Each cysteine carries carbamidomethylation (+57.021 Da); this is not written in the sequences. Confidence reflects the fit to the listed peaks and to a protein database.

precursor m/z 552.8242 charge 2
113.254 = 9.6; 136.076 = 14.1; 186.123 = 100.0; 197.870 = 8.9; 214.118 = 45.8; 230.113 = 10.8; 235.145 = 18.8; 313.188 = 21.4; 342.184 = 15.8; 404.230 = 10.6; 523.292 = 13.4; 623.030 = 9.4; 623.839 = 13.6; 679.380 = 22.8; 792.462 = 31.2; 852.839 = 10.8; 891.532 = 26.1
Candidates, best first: {"NVVLGVTQFK": 0.90}
Modifications: none; Elemental formula: C51H85N13O14; Explained intensity: 74%; Protein: C-myc promoter-binding protein (DENND4A, Q7Z401); Precursor neutral mass: 1103.634 Da; Residues whose order the peaks leave open: N1-V2, G5-V6, T7-K10
Fragment ions: 186.123 is a2 | 214.118 is b2 | 792.462 is y7 | 891.532 is y8 | 679.380 is y6 | 313.188 is b3 | 523.292 is y4 | 230.113 is TQ internal | 404.230 is y3-H2O

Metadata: The biological material was derived from Homo sapiens. Conditions of this sample: strain: OSU-CLL; material: cells; treatment: alkyne-tagged analog 19; time: 2 h; extract: click-chemistry biotin azide streptavidin pull-down, tryptic digest. Protein cleavage by trypsin. The measurements used Orbitrap Fusion Lumos as the mass spectrometer and HCD for fragmentation.